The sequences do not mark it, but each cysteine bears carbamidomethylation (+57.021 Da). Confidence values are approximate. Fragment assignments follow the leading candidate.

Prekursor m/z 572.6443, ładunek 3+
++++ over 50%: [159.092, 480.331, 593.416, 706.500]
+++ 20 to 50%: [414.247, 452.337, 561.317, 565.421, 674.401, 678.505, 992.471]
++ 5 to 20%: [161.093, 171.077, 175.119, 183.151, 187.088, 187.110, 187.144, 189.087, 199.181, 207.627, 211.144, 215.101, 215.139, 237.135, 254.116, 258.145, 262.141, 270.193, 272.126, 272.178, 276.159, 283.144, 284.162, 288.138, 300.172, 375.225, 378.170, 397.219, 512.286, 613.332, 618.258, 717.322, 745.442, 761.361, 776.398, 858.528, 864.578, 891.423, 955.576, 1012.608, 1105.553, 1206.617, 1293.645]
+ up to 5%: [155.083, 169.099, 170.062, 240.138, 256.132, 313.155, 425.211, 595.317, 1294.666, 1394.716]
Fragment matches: 175.119 [y1 +R], 414.247 [y4 +PAA], 207.627 [y4++], 561.317 [y5 +F], 674.401 [y6 +L], 745.442 [y7 +A], 858.528 [y8 +L], 955.576 [y9 +P], 1012.608 [y10 +G], 215.101 [b2 +VD], 378.170 [b3 +Y], 761.361 [b8], 300.172 [y3-NH3], 397.219 [y4-NH3], 187.110 [a2], 240.138 [int. PAA], 256.132 [int. PGT], 313.155 [int. PGTG]
Candidates, best first:
  VDYAPGTGPLALFPAAR - 0.99
PTMs: none; Molecular formula: C80H122N20O22; Theoretical neutral mass: 1714.9043 Da; Precursor error: +4.0 ppm; Backbone bonds with an ion: 10 of 16; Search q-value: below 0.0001; Order not fixed by the main ion series: V1-D2, A4-T7, P14-A16
Likely co-fragmented peptide: RLPLILWTSTLTDYTHVEK [z=4] - 270.193 [b2], 276.159 [y2], 375.225 [y3], 480.331 [b4], 512.286 [y4], 593.416 [b5], 613.332 [y5], 706.500 [b6], 776.398 [y6], 891.423 [y7], 992.471 [y8], 1105.553 [y9], 1293.645 [y11]

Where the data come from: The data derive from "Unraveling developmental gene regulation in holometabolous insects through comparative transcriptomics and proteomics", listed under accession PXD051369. In terms of species, the sample is from Bombyx mori. Conditions of this sample: material: whole animal; time: pupa, day 3 post-pupation; stage: pupa. Protease used: trypsin. These are HCD spectra acquired on Orbitrap Exploris 480.